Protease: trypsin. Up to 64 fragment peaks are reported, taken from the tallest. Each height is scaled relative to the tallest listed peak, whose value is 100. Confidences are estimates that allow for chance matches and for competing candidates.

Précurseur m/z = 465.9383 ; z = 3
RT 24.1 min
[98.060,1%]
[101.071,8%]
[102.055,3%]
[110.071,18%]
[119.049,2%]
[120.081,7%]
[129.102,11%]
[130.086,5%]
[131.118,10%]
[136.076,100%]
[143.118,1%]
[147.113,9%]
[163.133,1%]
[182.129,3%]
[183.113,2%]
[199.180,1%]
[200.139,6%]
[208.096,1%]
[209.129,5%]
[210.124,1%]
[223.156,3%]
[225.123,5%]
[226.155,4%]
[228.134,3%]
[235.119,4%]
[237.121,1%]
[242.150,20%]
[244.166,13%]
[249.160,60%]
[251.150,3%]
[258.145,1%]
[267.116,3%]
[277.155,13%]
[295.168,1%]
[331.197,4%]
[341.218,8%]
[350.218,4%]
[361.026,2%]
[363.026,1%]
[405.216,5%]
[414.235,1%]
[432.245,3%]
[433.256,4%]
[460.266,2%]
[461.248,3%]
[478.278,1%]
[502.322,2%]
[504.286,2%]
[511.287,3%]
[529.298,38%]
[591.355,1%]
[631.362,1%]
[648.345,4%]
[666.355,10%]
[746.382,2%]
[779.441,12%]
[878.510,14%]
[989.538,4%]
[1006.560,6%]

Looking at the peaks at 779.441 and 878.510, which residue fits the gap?
The residue matching the gap of 99.069 is valine (V), residue mass 99.068.

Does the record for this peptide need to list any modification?
The answer is no.

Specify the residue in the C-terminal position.
That is lysine (K).

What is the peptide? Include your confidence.
LYIQVLHPTSPK - 0.99

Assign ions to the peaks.
- immonium Q, 101.071
- immonium H, 110.071
- y1-H2O, 129.102
- y1-NH3, 130.086
- immonium Y, 136.076
- y1, 147.113
- QV-CO internal, 200.139
- LH-CO internal, 223.156
- y2-H2O, 226.155
- QV internal, 228.134
- HP internal, 235.119
- IQ internal, 242.150
- y2, 244.166
- a2, 249.160
- LH internal, 251.150
- b2, 277.155
- y3, 331.197
- IQV internal, 341.218
- VLH internal, 350.218
- YIQ internal, 405.216
- y4-H2O, 414.235
- y4, 432.245
- prec-NH3(3+), 460.266
- QVLH internal, 478.278
- y5-H2O, 511.287
- y5, 529.298
- y6-H2O, 648.345
- y6, 666.355
- y7, 779.441
- y8, 878.510
- y9-NH3, 989.538
- y9, 1006.560

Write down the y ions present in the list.
y1, y2, y3, y4, y5, y6, y7, y8 and y9.

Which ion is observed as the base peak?
The peak at m/z 136.076 is immonium Y: the immonium ion of tyrosine.

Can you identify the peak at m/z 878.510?
m/z 878.510 represents y8, namely the last 8 residues (VLHPTSPK), charge 1+.

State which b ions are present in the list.
b2.